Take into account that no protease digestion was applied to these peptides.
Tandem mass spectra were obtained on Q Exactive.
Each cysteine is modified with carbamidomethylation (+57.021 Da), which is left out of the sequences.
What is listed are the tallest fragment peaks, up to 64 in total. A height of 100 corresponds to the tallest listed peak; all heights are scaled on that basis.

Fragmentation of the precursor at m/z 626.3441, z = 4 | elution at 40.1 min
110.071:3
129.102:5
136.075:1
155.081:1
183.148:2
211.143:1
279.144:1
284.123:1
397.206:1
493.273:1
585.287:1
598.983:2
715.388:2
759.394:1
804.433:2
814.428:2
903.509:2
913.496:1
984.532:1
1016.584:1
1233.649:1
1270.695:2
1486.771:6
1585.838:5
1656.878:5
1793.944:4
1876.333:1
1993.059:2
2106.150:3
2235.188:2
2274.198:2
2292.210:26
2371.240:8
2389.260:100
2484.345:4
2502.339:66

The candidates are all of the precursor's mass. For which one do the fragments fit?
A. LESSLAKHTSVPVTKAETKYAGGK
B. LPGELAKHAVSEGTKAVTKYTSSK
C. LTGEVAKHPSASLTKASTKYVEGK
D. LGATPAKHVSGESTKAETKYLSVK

Answer: B
Matched fragment ions of the b and y series: 1 for A, 17 for B, 1 for C and 2 for D.

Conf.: secure, 99%
Interpreted peaks: 2389.260 y23; 2502.339 prec; 2292.210 y22; 2371.240 y23-H2O; 1486.771 y14; 129.102 y1-H2O; 1656.878 y16; 1585.838 y15; 1793.944 y17; 2106.150 y20; 110.071 imm(H); 1993.059 y19; 814.428 y7; 2235.188 y21; 1270.695 y12; 183.148 a2; 2274.198 y22-H2O; 585.287 y5; 984.532 y9; 211.143 b2; 1016.584 b10; 913.496 y8; 284.123 int(PGE); 136.075 imm(Y); 397.206 b4; 155.081 int(PG)